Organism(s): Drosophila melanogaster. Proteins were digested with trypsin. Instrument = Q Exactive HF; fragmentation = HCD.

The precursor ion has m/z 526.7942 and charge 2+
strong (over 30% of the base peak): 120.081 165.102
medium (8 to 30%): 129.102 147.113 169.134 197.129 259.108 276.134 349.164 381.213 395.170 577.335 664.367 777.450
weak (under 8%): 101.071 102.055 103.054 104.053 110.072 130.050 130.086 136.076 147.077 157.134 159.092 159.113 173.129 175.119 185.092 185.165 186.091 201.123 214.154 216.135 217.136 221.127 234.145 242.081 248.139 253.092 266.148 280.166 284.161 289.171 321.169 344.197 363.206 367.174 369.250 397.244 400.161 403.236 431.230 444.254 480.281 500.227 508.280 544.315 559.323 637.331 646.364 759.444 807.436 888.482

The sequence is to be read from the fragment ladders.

The precursor at m/z 526.7942 with charge 2+ has a neutral mass of 1051.574 Da.

In the y series, reading runs from the C-terminus and begins at water plus a proton (19.018):
y1 147.113: +128.095 = K
y2 234.145: +87.032 = S
y3 381.213: +147.068 = F
y4 480.281: +99.068 = V
y5 577.335: +97.054 = P
y6 664.367: +87.032 = S
y7 777.450: +113.083 = L/I
From: last y ion; to: whole peptide (MH+); difference: 275.13 = a gap that could be F + Q, or K + M(+15.99)

Together the steps give [gap 275.13]LSPVFSK, with each open stretch written as its mass. Read L as L or I.

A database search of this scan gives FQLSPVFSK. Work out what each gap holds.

The gap of 275.13 is FQ, calculated 275.127.
Its calculated mass is 1051.570 Da, and the precursor gives 1051.574.

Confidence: near certain
Fragment annotation: 120.081 -> immonium F; 276.134 -> b2; 381.213 -> y3; 577.335 -> y5; 777.450 -> y7; 129.102 -> y1-18; 664.367 -> y6; 259.108 -> b2-17; 197.129 -> int. PV; 147.113 -> y1; 169.134 -> int. PV-28; 234.145 -> y2; 888.482 -> y8-17; 284.161 -> int. SPV; 344.197 -> int. PVF; 431.230 -> int. SPVF; 130.086 -> y1-17; 480.281 -> y4; 444.254 -> y8-18^2; 101.071 -> immonium Q; 201.123 -> int. LS; 397.244 -> int. LSPV; 280.166 -> y5-18^2; 173.129 -> int. LS-28; 759.444 -> y7-18; 185.092 -> int. SP; 248.139 -> a2; 289.171 -> y5^2; 363.206 -> y3-18; 266.148 -> int. SPV-18; 216.135 -> y2-18; 559.323 -> y5-18